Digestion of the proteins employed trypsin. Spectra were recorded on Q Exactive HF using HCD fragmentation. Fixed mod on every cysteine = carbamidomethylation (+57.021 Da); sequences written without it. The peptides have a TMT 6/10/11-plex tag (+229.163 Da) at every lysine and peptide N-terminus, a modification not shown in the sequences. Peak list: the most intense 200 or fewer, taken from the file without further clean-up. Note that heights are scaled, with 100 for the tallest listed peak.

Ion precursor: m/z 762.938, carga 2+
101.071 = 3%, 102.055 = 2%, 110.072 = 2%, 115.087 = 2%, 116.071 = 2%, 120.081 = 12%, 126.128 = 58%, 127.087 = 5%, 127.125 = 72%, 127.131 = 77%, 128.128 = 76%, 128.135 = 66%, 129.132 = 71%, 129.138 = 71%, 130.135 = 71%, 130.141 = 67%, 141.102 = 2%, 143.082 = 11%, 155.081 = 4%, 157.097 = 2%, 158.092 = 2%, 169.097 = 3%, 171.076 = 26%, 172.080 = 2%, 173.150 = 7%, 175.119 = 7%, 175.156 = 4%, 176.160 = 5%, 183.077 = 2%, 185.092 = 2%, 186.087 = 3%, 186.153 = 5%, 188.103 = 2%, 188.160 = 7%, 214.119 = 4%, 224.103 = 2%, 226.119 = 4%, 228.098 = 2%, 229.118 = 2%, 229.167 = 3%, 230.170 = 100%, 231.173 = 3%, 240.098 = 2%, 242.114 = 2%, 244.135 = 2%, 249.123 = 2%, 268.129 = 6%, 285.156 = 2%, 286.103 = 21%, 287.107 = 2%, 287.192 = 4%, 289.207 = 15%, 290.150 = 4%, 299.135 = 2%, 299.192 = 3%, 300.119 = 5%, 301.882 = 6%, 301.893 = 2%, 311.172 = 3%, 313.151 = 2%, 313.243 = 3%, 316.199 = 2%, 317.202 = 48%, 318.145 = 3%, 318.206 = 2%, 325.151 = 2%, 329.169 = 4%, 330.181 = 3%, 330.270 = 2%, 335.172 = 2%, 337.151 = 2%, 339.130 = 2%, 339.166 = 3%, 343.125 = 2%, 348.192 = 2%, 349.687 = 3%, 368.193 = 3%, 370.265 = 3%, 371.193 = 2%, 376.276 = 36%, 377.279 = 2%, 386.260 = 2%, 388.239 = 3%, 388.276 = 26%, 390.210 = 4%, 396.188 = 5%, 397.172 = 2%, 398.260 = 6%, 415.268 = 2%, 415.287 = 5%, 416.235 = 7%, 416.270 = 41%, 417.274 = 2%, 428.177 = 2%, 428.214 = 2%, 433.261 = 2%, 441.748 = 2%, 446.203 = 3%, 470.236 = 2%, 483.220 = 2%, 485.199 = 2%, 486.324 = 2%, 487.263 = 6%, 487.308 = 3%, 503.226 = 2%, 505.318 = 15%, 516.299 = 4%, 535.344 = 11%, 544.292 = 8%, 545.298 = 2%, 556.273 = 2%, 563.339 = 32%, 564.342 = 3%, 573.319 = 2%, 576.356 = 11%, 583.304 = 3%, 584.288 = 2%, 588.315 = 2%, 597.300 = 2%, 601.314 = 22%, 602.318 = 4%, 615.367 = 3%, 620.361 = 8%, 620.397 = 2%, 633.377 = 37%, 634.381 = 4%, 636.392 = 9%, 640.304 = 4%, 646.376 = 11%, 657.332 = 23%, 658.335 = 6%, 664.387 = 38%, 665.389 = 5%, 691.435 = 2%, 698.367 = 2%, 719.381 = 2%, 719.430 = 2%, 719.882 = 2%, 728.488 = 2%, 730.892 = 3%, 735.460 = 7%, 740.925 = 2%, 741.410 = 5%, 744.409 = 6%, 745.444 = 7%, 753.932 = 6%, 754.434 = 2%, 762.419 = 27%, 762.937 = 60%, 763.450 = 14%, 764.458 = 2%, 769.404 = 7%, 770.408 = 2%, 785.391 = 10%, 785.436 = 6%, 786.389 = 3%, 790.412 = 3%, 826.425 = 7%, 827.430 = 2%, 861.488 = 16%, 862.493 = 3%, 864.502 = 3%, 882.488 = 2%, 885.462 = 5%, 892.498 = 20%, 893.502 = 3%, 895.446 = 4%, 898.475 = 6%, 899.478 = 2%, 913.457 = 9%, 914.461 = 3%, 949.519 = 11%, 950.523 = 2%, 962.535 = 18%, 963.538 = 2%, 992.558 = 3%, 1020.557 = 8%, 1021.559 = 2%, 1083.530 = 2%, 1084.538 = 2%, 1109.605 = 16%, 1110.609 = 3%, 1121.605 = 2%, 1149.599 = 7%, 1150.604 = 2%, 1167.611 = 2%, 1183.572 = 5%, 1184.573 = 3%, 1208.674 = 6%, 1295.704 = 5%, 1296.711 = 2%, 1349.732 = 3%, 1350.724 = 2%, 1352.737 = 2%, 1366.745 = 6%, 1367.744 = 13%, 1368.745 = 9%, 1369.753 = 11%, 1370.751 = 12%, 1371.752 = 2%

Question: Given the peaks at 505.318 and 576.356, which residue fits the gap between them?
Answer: The residue mass of alanine (A) is 71.037, which matches the gap of 71.038.

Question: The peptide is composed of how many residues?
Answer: Residue count: 10.

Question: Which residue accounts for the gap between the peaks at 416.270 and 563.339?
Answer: The gap is 147.069, which matches phenylalanine (F), residue mass 147.068.

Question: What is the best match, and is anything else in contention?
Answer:
1. SVFTVEGAEK (0.99)

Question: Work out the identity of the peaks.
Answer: 230.170 is whole tag | 127.131 is tag reporter | 128.128 is tag reporter | 127.125 is tag reporter | 129.138 is tag reporter | 130.135 is tag reporter | 129.132 is tag reporter | 130.141 is tag reporter | 128.135 is tag reporter | 762.937 is precursor 2+ | 126.128 is tag reporter | 317.202 is b1 | 416.270 is b2 | 664.387 is b4 | 633.377 is y4 | 376.276 is y1 | 563.339 is b3 | 388.276 is a2 | 892.498 is b6 | 962.535 is y7 | 1109.605 is y8 | 861.488 is y6 | 505.318 is y2 | 289.207 is a1 | 120.081 is F immonium | 949.519 is b7 | 646.376 is b4-H2O | 535.344 is a3 | 576.356 is y3 | 636.392 is a4 | 1020.557 is b8 | 745.444 is b5-H2O | 1149.599 is b9 | 744.409 is y5-H2O | 1208.674 is y9 | 398.260 is b2-H2O | 753.932 is precursor-H2O 2+ | 665.389 is b4 M+1 | 634.381 is y4 M+1 | 862.493 is y6 M+1 | 564.342 is b3 M+1 | 893.502 is b6 M+1 | 231.173 is whole tag M+1 | 1110.609 is y8 M+1 | 864.502 is a6 | 487.308 is y2-H2O | 330.181 is VFT-H2O internal | 615.367 is y4-H2O | 992.558 is a8 | 950.523 is b7 M+1 | 963.538 is y7 M+1 | 318.206 is b1 M+1 | 417.274 is b2 M+1 | 1150.604 is b9 M+1 | 377.279 is y1 M+1 | 102.055 is E immonium | 249.123 is FT internal | 348.192 is VFT internal | 754.434 is precursor-H2O 2+ M+1 | 229.118 is VE internal | 1021.559 is b8 M+1 | 1121.605 is a9

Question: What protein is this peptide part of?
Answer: Myosin-binding protein C, cardiac-type (Mybpc3, O70468), residues 730 to 739.

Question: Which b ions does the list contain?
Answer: b1, b2, b3, b4, b6, b7, b8 and b9.

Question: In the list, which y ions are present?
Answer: y1, y2, y3, y4, y6, y7, y8 and y9.

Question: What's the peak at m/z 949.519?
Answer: What appears at m/z 949.519 is b7, namely the first 7 residues (SVFTVEG), charge 1+.